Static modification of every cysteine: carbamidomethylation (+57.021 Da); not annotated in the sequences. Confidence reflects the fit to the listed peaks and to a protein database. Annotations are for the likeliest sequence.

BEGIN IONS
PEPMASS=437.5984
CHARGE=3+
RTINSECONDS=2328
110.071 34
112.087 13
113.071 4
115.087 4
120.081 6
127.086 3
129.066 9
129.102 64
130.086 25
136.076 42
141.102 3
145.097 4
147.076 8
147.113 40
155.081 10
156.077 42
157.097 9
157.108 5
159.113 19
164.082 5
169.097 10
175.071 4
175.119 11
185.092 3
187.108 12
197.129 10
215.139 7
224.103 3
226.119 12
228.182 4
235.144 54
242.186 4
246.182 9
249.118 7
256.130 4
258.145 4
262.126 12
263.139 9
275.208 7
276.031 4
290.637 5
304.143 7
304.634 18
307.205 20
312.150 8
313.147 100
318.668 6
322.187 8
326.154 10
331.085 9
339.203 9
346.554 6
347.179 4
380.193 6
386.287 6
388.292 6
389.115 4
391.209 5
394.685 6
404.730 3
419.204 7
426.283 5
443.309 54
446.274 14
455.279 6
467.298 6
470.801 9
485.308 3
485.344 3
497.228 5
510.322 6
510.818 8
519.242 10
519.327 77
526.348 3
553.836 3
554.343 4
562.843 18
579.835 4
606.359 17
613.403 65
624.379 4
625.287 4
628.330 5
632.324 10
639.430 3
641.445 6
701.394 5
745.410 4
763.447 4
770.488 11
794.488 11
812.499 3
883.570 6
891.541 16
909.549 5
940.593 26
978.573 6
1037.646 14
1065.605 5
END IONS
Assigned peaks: Imm-R-17 at 112.087, y1-18 at 129.102, y1-17 at 130.086, y1 at 147.113, a2 at 159.113, b2-18 at 169.097, b2 at 187.108, b3-18 at 256.130, y2 at 275.208, y9^3 at 346.554, y3 at 388.292, y8^2 at 470.801, y4 at 485.344, y9-18^2 at 510.322, y9-17^2 at 510.818, y9^2 at 519.327, y10-18^2 at 553.836, y10-18^2 isotope at 554.343, y10^2 at 562.843, y11^2 at 606.359, y5 at 641.445, y6 at 770.488, y7 at 883.570, y8 at 940.593, y9 at 1037.646
What it could be: {"VSSPGIERPLKK": "likely, 65%", "VSSPGLERPLKK": "unlikely, 35%"}
The I/L forms fit the peaks equally well.
Precursor neutral mass: 1309.773 Da

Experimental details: Proteins were digested with trypsin. Instrument and fragmentation method: Orbitrap Exploris 480, HCD.